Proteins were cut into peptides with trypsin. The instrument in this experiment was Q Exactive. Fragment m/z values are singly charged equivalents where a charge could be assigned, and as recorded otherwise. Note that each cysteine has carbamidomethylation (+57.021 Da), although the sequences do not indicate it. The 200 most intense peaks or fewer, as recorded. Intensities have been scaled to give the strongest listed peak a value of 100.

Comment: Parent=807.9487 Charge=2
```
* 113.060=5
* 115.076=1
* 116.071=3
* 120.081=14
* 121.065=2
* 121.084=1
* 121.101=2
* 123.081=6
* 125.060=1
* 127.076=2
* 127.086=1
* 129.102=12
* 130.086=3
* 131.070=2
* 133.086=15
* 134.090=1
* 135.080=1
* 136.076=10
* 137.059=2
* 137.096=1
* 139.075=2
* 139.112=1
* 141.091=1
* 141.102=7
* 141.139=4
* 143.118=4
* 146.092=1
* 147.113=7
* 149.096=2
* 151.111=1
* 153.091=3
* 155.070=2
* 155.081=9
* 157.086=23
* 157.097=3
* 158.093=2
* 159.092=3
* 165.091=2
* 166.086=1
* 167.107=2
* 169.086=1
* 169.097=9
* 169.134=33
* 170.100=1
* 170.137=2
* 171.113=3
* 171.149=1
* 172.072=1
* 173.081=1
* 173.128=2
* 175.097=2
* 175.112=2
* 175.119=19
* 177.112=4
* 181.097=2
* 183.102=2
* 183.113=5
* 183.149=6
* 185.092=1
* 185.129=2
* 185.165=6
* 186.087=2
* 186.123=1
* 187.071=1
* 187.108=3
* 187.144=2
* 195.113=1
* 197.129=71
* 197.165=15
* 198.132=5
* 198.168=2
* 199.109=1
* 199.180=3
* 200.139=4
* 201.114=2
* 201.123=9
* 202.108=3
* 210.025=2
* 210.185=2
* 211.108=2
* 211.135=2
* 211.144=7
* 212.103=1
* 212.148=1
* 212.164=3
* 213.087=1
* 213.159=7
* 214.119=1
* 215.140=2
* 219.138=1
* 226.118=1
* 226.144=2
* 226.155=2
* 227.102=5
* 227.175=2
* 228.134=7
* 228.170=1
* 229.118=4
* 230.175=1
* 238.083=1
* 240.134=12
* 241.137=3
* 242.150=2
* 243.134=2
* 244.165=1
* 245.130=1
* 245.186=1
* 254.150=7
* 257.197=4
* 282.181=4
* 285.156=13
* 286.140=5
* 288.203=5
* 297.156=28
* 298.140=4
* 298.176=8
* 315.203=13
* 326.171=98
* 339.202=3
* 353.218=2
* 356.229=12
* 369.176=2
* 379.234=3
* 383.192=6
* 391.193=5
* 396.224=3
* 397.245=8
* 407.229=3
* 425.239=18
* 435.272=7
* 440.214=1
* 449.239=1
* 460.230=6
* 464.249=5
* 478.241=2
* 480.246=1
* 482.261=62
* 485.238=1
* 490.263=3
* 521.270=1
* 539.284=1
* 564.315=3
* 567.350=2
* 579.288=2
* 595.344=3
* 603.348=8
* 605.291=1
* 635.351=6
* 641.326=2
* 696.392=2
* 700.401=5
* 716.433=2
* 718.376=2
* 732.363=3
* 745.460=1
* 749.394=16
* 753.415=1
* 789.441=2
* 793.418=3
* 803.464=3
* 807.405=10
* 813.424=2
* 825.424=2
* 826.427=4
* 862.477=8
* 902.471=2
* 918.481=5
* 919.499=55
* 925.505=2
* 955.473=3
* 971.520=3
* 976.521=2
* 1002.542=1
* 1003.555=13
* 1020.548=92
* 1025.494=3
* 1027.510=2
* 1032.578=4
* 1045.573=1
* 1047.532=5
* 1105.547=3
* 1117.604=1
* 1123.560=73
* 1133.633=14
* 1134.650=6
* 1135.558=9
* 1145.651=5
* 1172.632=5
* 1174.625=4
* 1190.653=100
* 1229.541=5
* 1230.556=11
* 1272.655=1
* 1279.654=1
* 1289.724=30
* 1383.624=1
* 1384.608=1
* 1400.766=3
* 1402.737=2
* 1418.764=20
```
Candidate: [Delta:H(2)C(2)]-VAEVGITGLNAEFLR (confidence 0.85)
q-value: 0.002
Neutral mass: 1613.883 Da
Ion assignments: y(1) (175.119) | y(2) (288.203) | y(3) (435.272) | y(4) (564.315) | y(5) (635.351) | y(6) (749.394) | y(7) (862.477) | y(8) (919.499) | y(9) (1020.548) | y(10) (1133.633) | y(11) (1190.653) | y(12) (1289.724) | y(13) (1418.764) | b(2) (197.129) | b(3) (326.171) | b(4) (425.239) | b(5) (482.261) | b(6) (595.344) | b(7) (696.392) | b(8) (753.415) | y(1)-NH3 (158.093) | y(6)-NH3 (732.363) | y(8)-NH3 (902.471) | y(9)-H2O (1002.542) | y(11)-H2O (1172.632) | b(4)-H2O (407.229) | b(5)-H2O (464.249) | a(2) (169.134) | a(3) (298.176) | a(4) (397.245) | a(6) (567.350) | int VG-CO (129.102) | int GI-CO (143.118) | int VG (157.097) | int GI (171.113) | int NA (186.087) | int IT-CO (187.144) | int LN-CO (200.139) | int EV-CO (201.123) | int EV-H2O (211.108) | int IT (215.140) | int LN (228.134) | int EV (229.118) | int GLN (285.156) | int EVG (286.140) | immonium F (120.081) | immonium F isotope (121.084) | a(2) isotope (170.137) | b(2) isotope (198.132)